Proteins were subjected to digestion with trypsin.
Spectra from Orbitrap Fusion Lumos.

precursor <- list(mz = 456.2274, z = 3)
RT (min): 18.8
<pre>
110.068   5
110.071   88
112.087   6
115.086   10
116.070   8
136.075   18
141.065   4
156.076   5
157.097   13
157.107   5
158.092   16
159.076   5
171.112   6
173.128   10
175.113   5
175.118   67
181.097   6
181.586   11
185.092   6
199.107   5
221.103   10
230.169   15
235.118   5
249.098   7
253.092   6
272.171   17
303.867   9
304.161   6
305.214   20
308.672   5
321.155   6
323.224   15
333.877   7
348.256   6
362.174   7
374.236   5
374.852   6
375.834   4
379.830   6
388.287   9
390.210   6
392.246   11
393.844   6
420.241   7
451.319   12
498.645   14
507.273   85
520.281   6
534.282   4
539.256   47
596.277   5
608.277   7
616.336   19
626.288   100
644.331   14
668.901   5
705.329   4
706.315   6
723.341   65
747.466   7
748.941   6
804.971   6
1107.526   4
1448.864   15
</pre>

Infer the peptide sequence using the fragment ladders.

The precursor has m/z 456.2274 and charge 3+, which gives a neutral mass of 1365.660 Da.

Series: y; read from: C-terminus; start: water plus a proton (19.018):
y1 175.118: +156.100 = R
y? 539.256: +364.138 = residues left unassigned
y? 626.288: +87.032 = S
y? 723.341: +97.053 = P
Step from the last y ion to MH+: 643.33 = residues left unassigned

For the b series, read from the N-terminus and start from a proton (1.007):
b1 392.246: +391.239 = S with the terminal +304.21
b2 507.273: +115.027 = D
b3 644.331: +137.058 = H

What the steps support is [+304.2071]-SDHPS<364.138>R; they leave the rest open.

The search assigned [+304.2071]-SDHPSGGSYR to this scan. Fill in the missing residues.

- GGSY: calculated 364.138, observed 364.138
The peptide's calculated mass is 1365.660 Da.

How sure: confident
Ions assigned: 626.288 y_6+, 110.071 imm(H), 507.273 b_2+, 175.118 y_1+, 723.341 y_7+, 539.256 y_5+, 305.214 cleaved tag, 616.336 a_3+, 136.075 imm(Y), 158.092 y_1-NH3+, 644.331 b_3+, 157.097 PS-CO internal, 392.246 b_1+, 608.277 y_6-H2O+, 362.174 y_7++, 321.155 y_2-NH3+, 112.087 imm(R-NH3), 185.092 PS internal, 253.092 DH internal, 706.315 y_7-NH3+, 235.118 HP internal, 157.107 y_1-H2O+, 705.329 y_7-H2O+